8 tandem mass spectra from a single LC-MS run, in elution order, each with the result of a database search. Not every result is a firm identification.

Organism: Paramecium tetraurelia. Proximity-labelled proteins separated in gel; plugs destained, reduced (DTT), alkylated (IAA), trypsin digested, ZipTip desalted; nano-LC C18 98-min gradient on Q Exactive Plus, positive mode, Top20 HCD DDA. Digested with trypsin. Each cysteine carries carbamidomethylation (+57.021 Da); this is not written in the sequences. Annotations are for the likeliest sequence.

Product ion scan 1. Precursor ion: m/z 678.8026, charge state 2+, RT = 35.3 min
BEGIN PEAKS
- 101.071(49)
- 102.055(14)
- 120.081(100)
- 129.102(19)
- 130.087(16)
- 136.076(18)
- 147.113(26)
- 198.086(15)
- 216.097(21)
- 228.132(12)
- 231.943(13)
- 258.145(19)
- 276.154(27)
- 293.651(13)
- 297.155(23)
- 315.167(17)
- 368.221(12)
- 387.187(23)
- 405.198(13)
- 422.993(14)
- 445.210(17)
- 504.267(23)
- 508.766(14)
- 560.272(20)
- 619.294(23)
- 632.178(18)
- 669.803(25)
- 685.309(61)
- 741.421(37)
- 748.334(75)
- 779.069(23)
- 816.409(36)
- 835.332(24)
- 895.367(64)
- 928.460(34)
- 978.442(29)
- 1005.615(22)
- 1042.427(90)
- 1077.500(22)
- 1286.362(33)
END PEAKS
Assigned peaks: 147.11 (y_1+), 276.15 (y_2+), 405.20 (y_3+), 504.27 (y_4+), 619.29 (y_5+), 748.33 (y_6+), 895.37 (y_7+), 1042.43 (y_8+), 216.10 (b_2+), 315.17 (b_3+), 129.10 (y_1-H2O+), 130.09 (y_1-NH3+), 258.15 (y_2-H2O+), 387.19 (y_3-H2O+), 978.44 (y_8-CH4SO+), 198.09 (b_2-H2O+), 297.16 (b_3-H2O+), 445.21 (b_4-NH3+), 835.33 (b_7-H2O+), 101.07 (a_1+), 669.80 (prec-H2O++), 102.06 (imm. E), 120.08 (imm. F)
Ranking: {"QSVFM(ox)EDVEEK": "99%"}
Modified residues: oxidation on M5
Calculated monoisotopic mass: 1355.5915 Da
Share of listed intensity explained: 65%
Cleavages seen: 9 of 10
Protein: Condensin complex subunit 1 C-terminal domain-containing protein (GSPATT00015029001, A0DAQ5)
Residues: 285-295
Order taken from the database: Q1-S2

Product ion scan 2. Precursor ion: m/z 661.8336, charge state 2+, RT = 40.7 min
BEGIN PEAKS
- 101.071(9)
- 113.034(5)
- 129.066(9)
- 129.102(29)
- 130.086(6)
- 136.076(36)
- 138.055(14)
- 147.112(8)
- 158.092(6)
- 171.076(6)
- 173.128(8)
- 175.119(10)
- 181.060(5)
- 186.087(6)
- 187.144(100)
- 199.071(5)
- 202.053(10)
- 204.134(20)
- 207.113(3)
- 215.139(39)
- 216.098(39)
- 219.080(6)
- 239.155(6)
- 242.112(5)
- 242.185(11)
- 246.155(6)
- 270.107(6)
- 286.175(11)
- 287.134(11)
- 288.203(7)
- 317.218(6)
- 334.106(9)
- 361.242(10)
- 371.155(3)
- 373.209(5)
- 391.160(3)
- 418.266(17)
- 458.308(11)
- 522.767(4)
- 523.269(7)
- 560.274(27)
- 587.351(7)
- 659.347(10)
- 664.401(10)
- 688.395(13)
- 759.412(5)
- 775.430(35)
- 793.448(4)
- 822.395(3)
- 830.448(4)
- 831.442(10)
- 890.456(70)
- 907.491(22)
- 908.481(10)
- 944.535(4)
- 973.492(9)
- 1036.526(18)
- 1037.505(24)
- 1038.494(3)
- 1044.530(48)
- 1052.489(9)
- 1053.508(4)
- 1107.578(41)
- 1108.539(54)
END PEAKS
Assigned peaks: 175.12 (y_1+), 288.20 (y_2+), 458.31 (y_4+), 587.35 (y_5+), 688.40 (y_6+), 775.43 (y_7+), 890.46 (y_8+), 1108.54 (y_10+), 215.14 (b_2+), 286.18 (b_3+), 158.09 (y_1-NH3+), 973.49 (y_9-CH4SO+), 1044.53 (y_10-CH4SO+), 187.14 (a_2+), 334.11 (int AM(ox)D)
Ranking: {"TIAM(ox)DSTEGLIR": "99%"}
Modified residues: oxidation on M4
Calculated monoisotopic mass: 1321.6548 Da
Share of listed intensity explained: 44%
Cleavages seen: 9 of 11
Order taken from the database: T1-I2, G9-L10

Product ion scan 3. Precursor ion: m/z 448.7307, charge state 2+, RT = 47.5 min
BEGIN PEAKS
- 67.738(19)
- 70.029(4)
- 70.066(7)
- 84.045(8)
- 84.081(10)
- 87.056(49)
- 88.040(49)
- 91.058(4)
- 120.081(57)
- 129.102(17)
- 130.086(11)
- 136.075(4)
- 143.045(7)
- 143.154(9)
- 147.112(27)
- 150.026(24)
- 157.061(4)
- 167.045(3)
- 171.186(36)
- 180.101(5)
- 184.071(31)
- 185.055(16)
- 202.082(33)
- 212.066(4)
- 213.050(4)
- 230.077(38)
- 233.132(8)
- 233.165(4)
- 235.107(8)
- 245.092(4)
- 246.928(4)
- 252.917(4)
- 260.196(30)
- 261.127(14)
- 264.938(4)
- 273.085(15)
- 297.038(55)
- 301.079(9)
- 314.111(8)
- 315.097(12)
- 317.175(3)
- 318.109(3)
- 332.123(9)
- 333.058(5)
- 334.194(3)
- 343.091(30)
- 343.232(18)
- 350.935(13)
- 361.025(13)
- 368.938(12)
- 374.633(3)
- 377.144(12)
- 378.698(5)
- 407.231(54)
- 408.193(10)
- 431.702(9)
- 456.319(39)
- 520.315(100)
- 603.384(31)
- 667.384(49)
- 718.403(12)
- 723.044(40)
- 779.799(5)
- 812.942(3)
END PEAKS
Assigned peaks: 147.11 (y_1+), 260.20 (y_2+), 407.23 (y_3+), 520.32 (y_4+), 667.38 (y_5+), 334.19 (y_5++), 230.08 (b_2+), 377.14 (b_3+), 129.10 (y_1-H2O+), 130.09 (y_1-NH3+), 343.23 (y_3-CH4SO+), 456.32 (y_4-CH4SO+), 603.38 (y_5-CH4SO+), 212.07 (b_2-H2O+), 213.05 (b_2-NH3+), 87.06 (a_1+), 202.08 (a_2+), 233.13 (int LM(ox)-CO), 261.13 (int LM(ox)), 408.19 (int FLM(ox)), 84.08 (imm. K-NH3), 88.04 (imm. D), 120.08 (imm. F)
Ranking: {"NDFLM(ox)LK": "99%"}
Modified residues: oxidation on M5
Calculated monoisotopic mass: 895.4473 Da
Share of listed intensity explained: 58%
Cleavages seen: 5 of 6
Order taken from the database: N1-D2

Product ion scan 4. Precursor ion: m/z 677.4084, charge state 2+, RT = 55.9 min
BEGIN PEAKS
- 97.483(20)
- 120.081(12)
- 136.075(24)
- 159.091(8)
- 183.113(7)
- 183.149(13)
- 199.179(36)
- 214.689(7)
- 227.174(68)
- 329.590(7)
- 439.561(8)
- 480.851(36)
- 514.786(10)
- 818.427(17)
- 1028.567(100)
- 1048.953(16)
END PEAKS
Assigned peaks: 818.43 (y_7+), 1028.57 (y_9+), 514.79 (y_9++), 227.17 (b_2+), 199.18 (a_2+)
Ranking: {"LLVPLSTQIQNK": "90%"}
Modified residues: none
Calculated monoisotopic mass: 1352.8028 Da
Share of listed intensity explained: 60%
Cleavages seen: 3 of 11
Order taken from the database: P4-L5, S6-K12

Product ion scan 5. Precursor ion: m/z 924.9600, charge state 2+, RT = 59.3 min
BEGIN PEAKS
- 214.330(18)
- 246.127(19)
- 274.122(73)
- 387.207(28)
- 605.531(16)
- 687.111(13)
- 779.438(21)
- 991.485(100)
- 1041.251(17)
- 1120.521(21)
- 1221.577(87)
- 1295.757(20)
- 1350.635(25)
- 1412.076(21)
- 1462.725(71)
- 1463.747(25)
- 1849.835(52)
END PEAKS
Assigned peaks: 991.49 (y_8+), 1120.52 (y_9+), 1221.58 (y_10+), 1462.73 (y_12+), 274.12 (b_2+), 387.21 (b_3+), 246.13 (a_2+)
Ranking: {"CLIIQTEPYNEAEIR": "90%"}
Modified residues: only the fixed ones
Calculated monoisotopic mass: 1847.9087 Da
Share of listed intensity explained: 64%
Cleavages seen: 5 of 14
Order taken from the database: C1-L2, I4-Q5, P8-R15

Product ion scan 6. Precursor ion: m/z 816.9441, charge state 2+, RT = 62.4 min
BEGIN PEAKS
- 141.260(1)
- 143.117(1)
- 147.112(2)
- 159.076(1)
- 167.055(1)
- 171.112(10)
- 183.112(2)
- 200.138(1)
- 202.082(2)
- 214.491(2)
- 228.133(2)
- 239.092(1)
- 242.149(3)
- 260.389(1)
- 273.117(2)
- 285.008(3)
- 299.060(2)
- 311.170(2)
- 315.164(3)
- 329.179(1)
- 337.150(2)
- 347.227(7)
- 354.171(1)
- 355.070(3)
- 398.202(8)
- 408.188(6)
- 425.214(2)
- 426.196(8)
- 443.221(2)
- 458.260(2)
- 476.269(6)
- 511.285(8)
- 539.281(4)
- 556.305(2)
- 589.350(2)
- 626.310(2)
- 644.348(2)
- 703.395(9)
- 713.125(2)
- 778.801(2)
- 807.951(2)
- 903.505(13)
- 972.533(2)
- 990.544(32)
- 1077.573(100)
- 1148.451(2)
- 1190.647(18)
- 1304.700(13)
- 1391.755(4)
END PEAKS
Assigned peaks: 147.11 (y_1+), 347.23 (y_3+), 476.27 (y_4+), 589.35 (y_5+), 703.40 (y_6+), 903.51 (y_8+), 990.54 (y_9+), 1077.57 (y_10+), 1190.65 (y_11+), 1304.70 (y_12+), 171.11 (b_2+), 242.15 (b_3+), 329.18 (b_4+), 443.22 (b_5+), 556.31 (b_6+), 458.26 (y_4-H2O+), 972.53 (y_9-H2O+), 644.35 (y_12-NH3++), 311.17 (b_4-H2O+), 425.21 (b_5-H2O+), 426.20 (b_5-NH3+), 539.28 (b_6-NH3+), 626.31 (b_7-NH3+), 143.12 (a_2+), 159.08 (int AS), 200.14 (int NL-CO), 202.08 (int SN), 228.13 (int NL), 273.12 (int ASN), 315.16 (int SNL)
Ranking: {"LGASNLSSSINLESLK": "99%"}
Modified residues: none
Calculated monoisotopic mass: 1631.8730 Da
Share of listed intensity explained: 82%
Cleavages seen: 12 of 15
Protein: Enoyl reductase (ER) domain-containing protein (GSPATT00015560001, A0DCB5)
Residues: 263-278
Order taken from the database: L1-G2, S9-I10, S14-L15

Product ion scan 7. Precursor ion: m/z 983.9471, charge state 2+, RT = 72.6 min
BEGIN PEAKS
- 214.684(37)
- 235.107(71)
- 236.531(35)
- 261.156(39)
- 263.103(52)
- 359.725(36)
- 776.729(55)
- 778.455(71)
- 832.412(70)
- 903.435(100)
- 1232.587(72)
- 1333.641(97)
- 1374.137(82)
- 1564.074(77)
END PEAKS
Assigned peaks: 261.16 (y_2+), 832.41 (y_7+), 903.44 (y_8+), 1232.59 (y_11+), 1333.64 (y_12+), 263.10 (b_2+), 235.11 (a_2+)
Ranking: {"DFENQTESLADLDDLNK": "90%"}
Modified residues: none
Calculated monoisotopic mass: 1965.8803 Da
Share of listed intensity explained: 56%
Cleavages seen: 6 of 16
Protein: GOLD domain-containing protein (GSPATT00032076001, A0BTH7)
Residues: 143-159
Order taken from the database: D1-F2, E3-Q5, E7-L9, D11-L15, N16-K17

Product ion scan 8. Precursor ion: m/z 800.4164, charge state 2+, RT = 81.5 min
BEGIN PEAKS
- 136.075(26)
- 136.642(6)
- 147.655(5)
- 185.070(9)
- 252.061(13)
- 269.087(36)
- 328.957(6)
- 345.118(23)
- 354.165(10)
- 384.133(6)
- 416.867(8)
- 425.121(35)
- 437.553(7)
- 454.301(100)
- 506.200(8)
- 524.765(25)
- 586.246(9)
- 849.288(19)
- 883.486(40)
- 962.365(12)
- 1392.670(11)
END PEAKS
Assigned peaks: 454.30 (y_4+), 883.49 (y_8+), 354.17 (b_3+), 586.25 (b_5-H2O+), 136.08 (imm. Y)
Ranking: {"(pyro)-QEIYSLSQVDPPIK": "60%"}